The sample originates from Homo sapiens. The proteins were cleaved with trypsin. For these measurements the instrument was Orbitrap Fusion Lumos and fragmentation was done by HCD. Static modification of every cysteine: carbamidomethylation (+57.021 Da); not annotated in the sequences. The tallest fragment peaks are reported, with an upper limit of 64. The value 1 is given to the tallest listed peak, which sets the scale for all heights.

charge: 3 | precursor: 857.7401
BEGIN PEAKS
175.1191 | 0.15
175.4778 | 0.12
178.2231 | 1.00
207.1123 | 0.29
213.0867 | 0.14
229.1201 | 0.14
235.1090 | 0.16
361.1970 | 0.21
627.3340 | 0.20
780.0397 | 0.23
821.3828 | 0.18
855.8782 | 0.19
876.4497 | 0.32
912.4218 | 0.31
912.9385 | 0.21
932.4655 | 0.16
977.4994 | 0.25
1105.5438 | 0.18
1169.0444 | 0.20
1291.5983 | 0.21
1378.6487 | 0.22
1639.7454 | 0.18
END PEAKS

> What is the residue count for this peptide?
Peptide length = 21 residues.

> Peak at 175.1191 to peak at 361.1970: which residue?
The match is tryptophan (W): gap 186.0779, residue mass 186.0793.

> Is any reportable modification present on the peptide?
Yes. Mods: a diglycine remnant of ubiquitin on K18.

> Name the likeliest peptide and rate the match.
FSPDSTLLATCSADQTCK(gg)IWR
Probability: 99%

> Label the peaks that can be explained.
y1 (175.1191); a2 (207.1123); int(PD) (213.0867); b2 (235.1090); y2 (361.1970); int(PDSTLL) (627.3340); y13^2 (855.8782); y5 (876.4497); y14^2 (912.4218); b9 (932.4655); y6 (977.4994); y7 (1105.5438); y19^2 (1169.0444); y9 (1291.5983); y10 (1378.6487); y12 (1639.7454)

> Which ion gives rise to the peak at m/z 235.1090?
The peak at m/z 235.1090 is the ion b2, which here means the first 2 residues (FS), charge 1+.

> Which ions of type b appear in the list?
b2 and b9.

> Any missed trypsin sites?
Zero missed sites.

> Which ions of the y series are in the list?
y1, y2, y5, y6, y7, y9, y10, y12, y13, y14 and y19.